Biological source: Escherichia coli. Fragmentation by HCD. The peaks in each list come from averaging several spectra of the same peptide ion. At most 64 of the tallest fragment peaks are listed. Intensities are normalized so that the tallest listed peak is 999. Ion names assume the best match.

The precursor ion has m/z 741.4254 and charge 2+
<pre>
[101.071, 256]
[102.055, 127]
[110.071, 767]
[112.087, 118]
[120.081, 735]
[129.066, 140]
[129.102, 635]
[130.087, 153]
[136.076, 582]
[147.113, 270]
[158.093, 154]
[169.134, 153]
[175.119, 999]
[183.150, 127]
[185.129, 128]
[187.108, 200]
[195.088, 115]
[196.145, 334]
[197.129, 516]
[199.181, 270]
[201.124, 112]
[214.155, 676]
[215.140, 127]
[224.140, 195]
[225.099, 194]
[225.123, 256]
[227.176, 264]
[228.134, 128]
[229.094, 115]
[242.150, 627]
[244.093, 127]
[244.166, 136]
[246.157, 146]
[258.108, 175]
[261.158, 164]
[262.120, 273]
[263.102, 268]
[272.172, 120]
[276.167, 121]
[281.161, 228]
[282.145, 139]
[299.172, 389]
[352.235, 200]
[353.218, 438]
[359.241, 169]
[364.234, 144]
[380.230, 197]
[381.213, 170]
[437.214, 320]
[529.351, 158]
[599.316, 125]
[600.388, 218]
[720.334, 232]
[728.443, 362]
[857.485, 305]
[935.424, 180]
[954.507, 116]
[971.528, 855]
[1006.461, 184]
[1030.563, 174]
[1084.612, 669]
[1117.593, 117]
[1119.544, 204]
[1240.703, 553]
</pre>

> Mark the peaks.
101.07  a1
102.06  Imm-E
112.09  Imm-R-NH3
158.09  y1-NH3
175.12  y1
185.13  internal LA
214.16  a2
224.14  b2-H2O
225.12  b2-NH3
228.13  internal IN
242.15  b2
244.09  internal NE
246.16  y2
258.11  internal EQ
281.16  b3-H2O
282.15  b3-NH3
299.17  b3
359.24  y3
380.23  b4-H2O
381.21  b4-NH3
529.35  y5
600.39  y6
728.44  y7
857.49  y8
954.51  y9-NH3
971.53  y9
1084.61  y10
1240.70  y12

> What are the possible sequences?
- QLGVINEQAAVLAR | 99%

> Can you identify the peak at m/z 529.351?
Peak at m/z 529.351, assigned y5: the last 5 residues (AVLAR), charge 1+.